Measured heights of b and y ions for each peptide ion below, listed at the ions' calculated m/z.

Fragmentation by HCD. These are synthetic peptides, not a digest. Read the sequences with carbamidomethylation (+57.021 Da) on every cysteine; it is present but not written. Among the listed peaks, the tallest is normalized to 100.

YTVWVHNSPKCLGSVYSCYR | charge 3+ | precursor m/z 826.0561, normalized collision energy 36
x:175.119, i:27, ion:y(1)
x:265.118, i:34, ion:b(2)
x:498.213, i:8, ion:y(3)
x:550.266, i:10, ion:b(4)
x:585.245, i:32, ion:y(4)
x:743.369, i:6, ion:b(12)^2
x:745.350, i:9, ion:y(12)^2
x:748.308, i:46, ion:y(5)
x:786.393, i:8, ion:b(6)
x:845.887, i:12, ion:y(14)^2
x:847.377, i:26, ion:y(6)
x:900.436, i:10, ion:b(7)
x:914.417, i:29, ion:y(15)^2
x:934.409, i:27, ion:y(7)
x:963.951, i:8, ion:y(16)^2
x:987.468, i:12, ion:b(8)
x:991.430, i:100, ion:y(8)
x:1084.521, i:6, ion:b(9)
x:1104.514, i:35, ion:y(9)
x:1106.525, i:15, ion:y(18)^2
x:1264.545, i:36, ion:y(10)
x:1489.693, i:34, ion:y(12)
x:1576.725, i:10, ion:y(13)

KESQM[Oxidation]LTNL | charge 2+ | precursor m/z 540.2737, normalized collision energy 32
x:132.102, i:47, ion:y(1)
x:237.121, i:7, ion:b(4)^2
x:246.145, i:69, ion:y(2)
x:258.145, i:8, ion:b(2)
x:310.639, i:81, ion:b(5)^2
x:345.177, i:11, ion:b(3)
x:347.193, i:13, ion:y(3)
x:367.181, i:5, ion:b(6)^2
x:417.705, i:42, ion:b(7)^2
x:460.277, i:4, ion:y(4)
x:473.235, i:47, ion:b(4)
x:474.726, i:5, ion:b(8)^2
x:620.271, i:100, ion:b(5)
x:733.355, i:65, ion:b(6)
x:834.403, i:51, ion:b(7)
x:948.445, i:57, ion:b(8)

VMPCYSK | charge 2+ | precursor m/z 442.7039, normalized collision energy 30
x:147.113, i:3, ion:y(1)
x:231.116, i:10, ion:b(2)
x:234.145, i:4, ion:y(2)
x:327.649, i:40, ion:y(5)^2
x:393.170, i:2, ion:y(6)^2
x:397.208, i:17, ion:y(3)
x:557.239, i:17, ion:y(4)
x:654.292, i:100, ion:y(5)
x:785.332, i:4, ion:y(6)

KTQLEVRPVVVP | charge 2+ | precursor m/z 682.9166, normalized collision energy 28
x:116.071, i:22, ion:y(1)
x:215.139, i:10, ion:y(2)
x:230.150, i:4, ion:b(2)
x:358.208, i:2, ion:b(3)
x:471.293, i:2, ion:b(4)
x:526.317, i:5, ion:b(9)^2
x:575.851, i:40, ion:b(10)^2
x:600.335, i:3, ion:b(5)
x:625.385, i:100, ion:b(11)^2
x:666.430, i:3, ion:y(6)
x:699.404, i:2, ion:b(6)
x:765.498, i:6, ion:y(7)
x:855.505, i:3, ion:b(7)
x:894.541, i:7, ion:y(8)
x:1007.625, i:7, ion:y(9)
x:1051.626, i:2, ion:b(9)
x:1135.683, i:7, ion:y(10)
x:1150.694, i:10, ion:b(10)
x:1236.731, i:9, ion:y(11)
x:1249.763, i:9, ion:b(11)

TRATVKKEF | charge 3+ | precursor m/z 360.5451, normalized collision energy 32
x:166.086, i:45, ion:y(1)
x:215.624, i:4, ion:b(4)^2
x:258.156, i:31, ion:b(2)
x:295.129, i:2, ion:y(2)
x:325.697, i:2, ion:y(5)^2
x:329.193, i:26, ion:b(3)
x:393.253, i:22, ion:b(7)^2
x:423.224, i:34, ion:y(3)
x:430.241, i:100, ion:b(4)
x:457.775, i:23, ion:b(8)^2
x:529.309, i:31, ion:b(5)
x:551.319, i:34, ion:y(4)
x:650.387, i:4, ion:y(5)
x:657.404, i:74, ion:b(6)
x:785.499, i:3, ion:b(7)

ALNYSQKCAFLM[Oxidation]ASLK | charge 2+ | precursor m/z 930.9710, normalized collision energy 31
x:147.113, i:34, ion:y(1)
x:185.128, i:45, ion:b(2)
x:260.197, i:27, ion:y(2)
x:299.171, i:100, ion:b(3)
x:347.229, i:39, ion:y(3)
x:418.266, i:38, ion:y(4)
x:462.235, i:19, ion:b(4)
x:518.748, i:4, ion:b(9)^2
x:565.301, i:23, ion:y(5)
x:592.282, i:7, ion:b(10)^2
x:648.824, i:9, ion:b(11)^2
x:677.325, i:10, ion:b(6)
x:678.385, i:15, ion:y(6)
x:700.357, i:9, ion:y(12)^2
x:722.342, i:11, ion:b(12)^2
x:757.860, i:2, ion:b(13)^2
x:781.889, i:13, ion:y(13)^2
x:805.420, i:7, ion:b(7)
x:825.454, i:16, ion:y(7)
x:838.910, i:13, ion:y(14)^2
x:895.452, i:4, ion:y(15)^2
x:896.491, i:20, ion:y(8)
x:965.451, i:14, ion:b(8)
x:1036.488, i:19, ion:b(9)
x:1056.522, i:43, ion:y(9)
x:1183.556, i:18, ion:b(10)
x:1184.617, i:32, ion:y(10)
x:1296.641, i:15, ion:b(11)
x:1312.675, i:10, ion:y(11)
x:1399.707, i:20, ion:y(12)
x:1562.771, i:5, ion:y(13)
x:1601.745, i:3, ion:b(14)

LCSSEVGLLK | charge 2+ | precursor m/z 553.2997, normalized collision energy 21
x:147.113, i:5, ion:y(1)
x:260.197, i:6, ion:y(2)
x:274.122, i:100, ion:b(2)
x:361.154, i:8, ion:b(3)
x:373.281, i:1, ion:y(3)
x:430.302, i:7, ion:y(4)
x:496.758, i:49, ion:y(9)^2
x:529.371, i:6, ion:y(5)
x:577.229, i:2, ion:b(5)
x:658.413, i:4, ion:y(6)
x:676.297, i:2, ion:b(6)
x:745.445, i:12, ion:y(7)
x:832.477, i:95, ion:y(8)
x:846.403, i:2, ion:b(8)
x:959.487, i:2, ion:b(9)
x:992.508, i:10, ion:y(9)

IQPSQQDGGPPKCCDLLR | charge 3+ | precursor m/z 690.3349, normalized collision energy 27
x:175.119, i:1, ion:y(1)
x:242.150, i:17, ion:b(2)
x:401.287, i:3, ion:y(3)
x:579.792, i:2, ion:y(9)^2
x:636.813, i:4, ion:y(11)^2
x:694.326, i:2, ion:y(12)^2
x:758.356, i:3, ion:y(13)^2
x:822.385, i:3, ion:y(14)^2
x:836.375, i:2, ion:y(6)
x:865.901, i:7, ion:y(15)^2
x:914.427, i:100, ion:y(16)^2
x:1158.576, i:2, ion:y(9)
x:1272.619, i:3, ion:y(11)

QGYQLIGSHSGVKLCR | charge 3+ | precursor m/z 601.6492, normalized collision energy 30
x:168.078, i:5, ion:y(2)^2
x:175.119, i:5, ion:y(1)
x:186.087, i:7, ion:b(2)
x:335.150, i:1, ion:y(2)
x:349.151, i:22, ion:b(3)
x:410.229, i:4, ion:y(7)^2
x:448.234, i:7, ion:y(3)
x:477.209, i:3, ion:b(4)
x:478.758, i:16, ion:y(8)^2
x:522.274, i:10, ion:y(9)^2
x:550.785, i:100, ion:y(10)^2
x:564.775, i:3, ion:b(11)^2
x:576.329, i:9, ion:y(4)
x:590.293, i:18, ion:b(5)
x:607.327, i:94, ion:y(11)^2
x:663.869, i:65, ion:y(12)^2
x:675.397, i:4, ion:y(5)
x:727.898, i:18, ion:y(13)^2
x:732.419, i:13, ion:y(6)
x:809.430, i:16, ion:y(14)^2
x:819.451, i:20, ion:y(7)
x:837.941, i:17, ion:y(15)^2
x:956.509, i:2, ion:y(8)
x:1100.563, i:6, ion:y(10)

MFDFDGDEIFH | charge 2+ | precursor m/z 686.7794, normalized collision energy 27
x:156.077, i:39, ion:y(1)
x:279.116, i:44, ion:b(2)
x:303.145, i:31, ion:y(2)
x:394.143, i:52, ion:b(3)
x:416.229, i:8, ion:y(3)
x:490.211, i:7, ion:y(8)^2
x:545.272, i:9, ion:y(4)
x:621.259, i:15, ion:y(10)^2
x:656.238, i:6, ion:b(5)
x:717.320, i:42, ion:y(6)
x:832.347, i:47, ion:y(7)
x:979.416, i:41, ion:y(8)
x:1094.443, i:100, ion:y(9)
x:1241.511, i:26, ion:y(10)

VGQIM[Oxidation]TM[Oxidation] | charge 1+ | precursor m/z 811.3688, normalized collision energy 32
x:166.053, i:16, ion:y(1)
x:267.101, i:58, ion:y(2)
x:285.156, i:100, ion:b(3)
x:398.240, i:24, ion:b(4)
x:414.136, i:68, ion:y(3)
x:527.220, i:26, ion:y(4)
x:545.275, i:22, ion:b(5)
x:646.323, i:11, ion:b(6)